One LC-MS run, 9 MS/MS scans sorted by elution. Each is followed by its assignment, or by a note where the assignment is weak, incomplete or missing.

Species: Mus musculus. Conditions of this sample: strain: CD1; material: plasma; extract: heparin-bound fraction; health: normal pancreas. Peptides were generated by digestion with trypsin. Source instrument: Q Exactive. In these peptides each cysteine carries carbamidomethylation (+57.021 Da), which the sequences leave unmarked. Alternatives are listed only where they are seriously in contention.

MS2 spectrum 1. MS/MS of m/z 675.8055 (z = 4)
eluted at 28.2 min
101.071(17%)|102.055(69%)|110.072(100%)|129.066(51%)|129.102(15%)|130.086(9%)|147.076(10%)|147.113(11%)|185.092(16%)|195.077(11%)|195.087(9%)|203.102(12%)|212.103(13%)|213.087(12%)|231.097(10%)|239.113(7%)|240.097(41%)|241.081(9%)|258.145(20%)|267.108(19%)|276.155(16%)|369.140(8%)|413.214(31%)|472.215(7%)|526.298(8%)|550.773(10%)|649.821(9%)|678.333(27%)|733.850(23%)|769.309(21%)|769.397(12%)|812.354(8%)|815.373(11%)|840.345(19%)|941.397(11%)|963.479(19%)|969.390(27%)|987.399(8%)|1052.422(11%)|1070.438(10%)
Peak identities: {"101.071": "imm(Q)", "102.055": "a1", "110.072": "imm(H)", "129.102": "y1-H2O", "130.086": "y1-NH3", "147.113": "y1", "195.087": "int HG", "203.102": "int ET-CO", "213.087": "int ET-H2O", "231.097": "int ET", "239.113": "int TH", "240.097": "b2-H2O", "241.081": "b2-NH3", "258.145": "y2-H2O", "267.108": "int HE", "276.155": "y2", "369.140": "b3-H2O", "413.214": "y3", "472.215": "int ERDA", "526.298": "y4", "550.773": "y9 2+", "649.821": "y11 2+", "678.333": "y12 2+", "733.850": "y13-NH3 2+", "769.309": "b6-H2O", "769.397": "y6", "840.345": "b7-H2O", "963.479": "y8", "969.390": "b8-H2O", "987.399": "b8", "1070.438": "b9-H2O"}
Ranking:
#1 EQEERDAETEQGPTHGHGWLHEK, 90%
Mods: none
Elemental formula: C113H166N36O42
Precursor mass error: -1.2 ppm
Protein's organism: Mus musculus

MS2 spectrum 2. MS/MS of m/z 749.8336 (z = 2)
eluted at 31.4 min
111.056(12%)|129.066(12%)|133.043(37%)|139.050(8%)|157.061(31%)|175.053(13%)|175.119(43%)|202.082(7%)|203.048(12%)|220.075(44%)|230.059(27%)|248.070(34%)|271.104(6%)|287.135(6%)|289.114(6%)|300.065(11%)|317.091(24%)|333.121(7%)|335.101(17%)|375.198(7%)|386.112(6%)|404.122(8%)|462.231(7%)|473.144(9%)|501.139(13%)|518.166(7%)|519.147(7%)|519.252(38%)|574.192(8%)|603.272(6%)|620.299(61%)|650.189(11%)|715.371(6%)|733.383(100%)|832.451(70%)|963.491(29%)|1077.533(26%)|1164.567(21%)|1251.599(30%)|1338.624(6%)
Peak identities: {"133.043": "a1", "175.119": "y1", "202.082": "int SN", "220.075": "a2", "230.059": "b2-H2O", "248.070": "b2", "271.104": "int SSN-H2O", "287.135": "y2-NH3", "289.114": "int SSN", "317.091": "b3-H2O", "333.121": "int SNM", "335.101": "b3", "375.198": "y3", "404.122": "b4-H2O", "462.231": "y4", "518.166": "b5-H2O", "519.147": "b5-NH3", "519.252": "y5", "603.272": "y6-NH3", "620.299": "y6", "650.189": "b6-NH3", "715.371": "y7-H2O", "733.383": "y7", "832.451": "y8", "963.491": "y9", "1077.533": "y10", "1164.567": "y11", "1251.599": "y12", "1338.624": "y13"}
Ranking:
#1 CSSSNMVLTGSAER, 99%
Mods: only the fixed ones
Elemental formula: C57H99N19O24S2
Precursor mass error: -1.7 ppm

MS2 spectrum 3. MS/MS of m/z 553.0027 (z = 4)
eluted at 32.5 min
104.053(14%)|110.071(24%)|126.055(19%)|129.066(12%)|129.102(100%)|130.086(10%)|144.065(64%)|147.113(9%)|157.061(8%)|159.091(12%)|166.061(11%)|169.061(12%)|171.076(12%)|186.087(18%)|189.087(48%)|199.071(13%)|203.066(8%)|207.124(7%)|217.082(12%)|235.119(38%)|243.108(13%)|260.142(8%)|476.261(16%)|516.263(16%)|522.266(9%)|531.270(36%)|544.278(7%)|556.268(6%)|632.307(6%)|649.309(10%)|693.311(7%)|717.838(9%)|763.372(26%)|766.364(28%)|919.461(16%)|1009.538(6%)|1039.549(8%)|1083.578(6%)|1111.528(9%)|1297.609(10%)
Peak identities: {"104.053": "imm(M)", "110.071": "imm(H)", "129.102": "y1-H2O", "130.086": "y1-NH3", "147.113": "y1", "159.091": "imm(W)", "189.087": "a2", "199.071": "b2-H2O", "217.082": "b2", "556.268": "y9 2+", "632.307": "y5", "649.309": "y10 2+", "717.838": "y11 2+", "766.364": "y12 2+", "1111.528": "y9", "1297.609": "y10"}
Ranking:
#1 DTSDMKPHWGHERPLCDK, 90%
Mods: only the fixed ones
Elemental formula: C93H141N29O30S2
Precursor mass error: -1.1 ppm
Protein's organism: Mus musculus

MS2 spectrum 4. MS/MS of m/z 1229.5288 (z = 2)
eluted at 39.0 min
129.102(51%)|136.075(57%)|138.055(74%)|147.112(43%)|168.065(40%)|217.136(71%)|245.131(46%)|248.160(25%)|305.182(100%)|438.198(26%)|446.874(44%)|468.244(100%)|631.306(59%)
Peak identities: {"129.102": "y1-H2O", "136.075": "imm(Y)", "147.112": "y1", "217.136": "a2", "245.131": "b2", "248.160": "y2", "305.182": "y3", "438.198": "int PPQD", "468.244": "y4", "631.306": "y5"}
Ranking:
#1 MLADSPPQDHSCCSGALYYGTK, 90%
Mods: only the fixed ones
Elemental formula: C103H156N28O36S3
Precursor mass error: +1.3 ppm
Protein's organism: Mus musculus

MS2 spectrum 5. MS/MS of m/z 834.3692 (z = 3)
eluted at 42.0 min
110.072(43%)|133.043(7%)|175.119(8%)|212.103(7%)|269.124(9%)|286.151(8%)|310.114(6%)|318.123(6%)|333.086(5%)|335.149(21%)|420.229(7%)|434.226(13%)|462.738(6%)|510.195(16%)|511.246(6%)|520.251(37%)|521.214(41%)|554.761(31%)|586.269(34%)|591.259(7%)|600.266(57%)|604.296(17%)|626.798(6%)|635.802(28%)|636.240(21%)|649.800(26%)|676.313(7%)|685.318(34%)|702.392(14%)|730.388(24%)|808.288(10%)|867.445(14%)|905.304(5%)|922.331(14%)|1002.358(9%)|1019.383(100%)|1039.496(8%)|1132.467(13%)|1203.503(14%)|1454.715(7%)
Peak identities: {"110.072": "imm(H)", "133.043": "imm(C(cam))", "175.119": "y1", "212.103": "int PN", "269.124": "b2-NH3", "286.151": "b2", "310.114": "y5-NH3 2+", "318.123": "y2-NH3", "333.086": "int GDC", "335.149": "y2", "434.226": "b7 2+", "462.738": "b8 2+", "510.195": "y9 2+", "511.246": "b9-H2O 2+", "520.251": "b9 2+", "521.214": "y4", "591.259": "b10-H2O 2+", "600.266": "b10 2+", "636.240": "y5", "649.800": "b11 2+", "676.313": "b12-H2O 2+", "685.318": "b12 2+", "702.392": "a6", "730.388": "b6", "808.288": "y7", "867.445": "b7", "905.304": "y8-NH3", "922.331": "y8", "1002.358": "y9-NH3", "1019.383": "y9", "1039.496": "b9", "1132.467": "y10", "1203.503": "y11"}
Ranking:
#1 ERFPSLHGDCVALPNGDDGECR, 99%
Mods: only the fixed ones
Elemental formula: C102H157N33O37S2
Precursor mass error: -0.1 ppm
Protein's organism: Mus musculus

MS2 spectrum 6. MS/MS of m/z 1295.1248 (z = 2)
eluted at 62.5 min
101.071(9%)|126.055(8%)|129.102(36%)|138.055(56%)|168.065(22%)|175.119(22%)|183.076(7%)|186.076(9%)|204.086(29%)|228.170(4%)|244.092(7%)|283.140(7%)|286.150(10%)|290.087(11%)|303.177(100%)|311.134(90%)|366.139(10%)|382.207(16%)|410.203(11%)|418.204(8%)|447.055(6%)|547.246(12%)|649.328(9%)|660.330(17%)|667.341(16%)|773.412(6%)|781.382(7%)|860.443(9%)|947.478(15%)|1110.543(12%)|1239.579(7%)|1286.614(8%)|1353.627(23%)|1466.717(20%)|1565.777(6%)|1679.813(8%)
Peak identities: {"101.071": "imm(Q)", "175.119": "y1", "183.076": "b2", "228.170": "int VK", "244.092": "int EN", "283.140": "a3", "286.150": "y2-NH3", "303.177": "y2", "311.134": "b3", "382.207": "a4", "410.203": "b4", "418.204": "y3", "547.246": "y4", "649.328": "b6-H2O", "660.330": "y5", "667.341": "b6", "773.412": "y6", "781.382": "b7", "860.443": "y7", "947.478": "y8", "1110.543": "y9", "1239.579": "y10", "1286.614": "prec-NH3 2+", "1353.627": "y11", "1466.717": "y12", "1565.777": "y13", "1679.813": "y14"}
Ranking:
#1 [Gln->pyro-Glu]-QAQVKENENVINEYSSILEDQR, 99%
Mods: cyclisation to pyroglutamate on the N-terminus
Elemental formula: C109H173N31O42
Precursor mass error: -0.2 ppm
Protein's organism: Mus musculus

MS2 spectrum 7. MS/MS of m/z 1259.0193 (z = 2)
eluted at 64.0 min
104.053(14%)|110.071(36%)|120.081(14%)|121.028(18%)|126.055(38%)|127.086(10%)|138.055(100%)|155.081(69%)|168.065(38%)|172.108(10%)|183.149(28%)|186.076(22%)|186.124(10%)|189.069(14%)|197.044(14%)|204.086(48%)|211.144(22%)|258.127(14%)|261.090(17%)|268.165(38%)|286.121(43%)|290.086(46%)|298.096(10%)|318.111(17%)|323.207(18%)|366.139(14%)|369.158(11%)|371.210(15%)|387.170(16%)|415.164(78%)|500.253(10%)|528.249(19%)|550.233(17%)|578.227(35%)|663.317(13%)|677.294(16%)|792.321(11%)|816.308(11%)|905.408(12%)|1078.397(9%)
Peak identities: {"104.053": "imm(M)", "110.071": "imm(H)", "120.081": "imm(F)", "183.149": "a2", "211.144": "b2", "268.165": "b3", "500.253": "a5", "528.249": "b5", "905.408": "b8"}
Ranking:
#1 LPGMEYVDGDFQCHAFDSSNVE, 60%

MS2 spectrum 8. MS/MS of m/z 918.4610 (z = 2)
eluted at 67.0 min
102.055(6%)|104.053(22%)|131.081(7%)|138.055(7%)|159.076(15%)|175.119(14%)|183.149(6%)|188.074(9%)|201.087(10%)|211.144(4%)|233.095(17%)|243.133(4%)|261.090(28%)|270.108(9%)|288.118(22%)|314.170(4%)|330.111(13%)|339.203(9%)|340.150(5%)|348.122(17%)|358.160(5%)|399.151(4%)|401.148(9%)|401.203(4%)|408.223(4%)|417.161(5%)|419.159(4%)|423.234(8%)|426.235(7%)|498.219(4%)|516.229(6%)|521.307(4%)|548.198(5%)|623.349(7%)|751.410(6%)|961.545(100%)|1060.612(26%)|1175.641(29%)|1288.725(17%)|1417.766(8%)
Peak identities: {"102.055": "imm(E)", "104.053": "imm(M)", "131.081": "int SA-CO", "159.076": "int SA", "175.119": "y1", "183.149": "int PI-CO", "201.087": "int AE", "211.144": "int PI", "233.095": "a2", "243.133": "int EL", "261.090": "b2", "270.108": "int ESA-H2O", "288.118": "int ESA", "314.170": "int AEL", "330.111": "b3-H2O", "339.203": "int PIQ", "340.150": "int ELD-H2O", "348.122": "b3", "358.160": "int ELD", "401.148": "b4-H2O", "401.203": "int SAEL", "417.161": "int ESAE", "419.159": "b4", "423.234": "y3", "426.235": "int PIQS", "548.198": "b5", "623.349": "y5", "751.410": "y6", "961.545": "y8", "1060.612": "y9", "1175.641": "y10", "1288.725": "y11", "1417.766": "y12"}
Ranking:
#1 MESAELDVPIQSIFTR, 99%
Mods: none
Elemental formula: C80H130N20O27S
Precursor mass error: -3.3 ppm
Protein's organism: Mus musculus

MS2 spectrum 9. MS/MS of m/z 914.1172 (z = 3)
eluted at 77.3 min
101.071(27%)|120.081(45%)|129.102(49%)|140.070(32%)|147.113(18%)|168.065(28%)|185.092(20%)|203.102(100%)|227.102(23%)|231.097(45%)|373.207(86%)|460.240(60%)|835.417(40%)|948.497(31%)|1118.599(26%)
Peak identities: {"101.071": "imm(Q)", "120.081": "imm(F)", "129.102": "y1-H2O", "147.113": "y1", "185.092": "int SP", "203.102": "a2", "227.102": "int PE", "231.097": "b2", "373.207": "y3", "460.240": "y4", "835.417": "y7", "948.497": "y8", "1118.599": "y10"}
Ranking:
#1 TEDGFSLKEQLQDMGLIDLFSPEK, 90%
Mods: none
Elemental formula: C121H190N28O42S
Precursor mass error: -0.6 ppm
Protein's organism: Mus musculus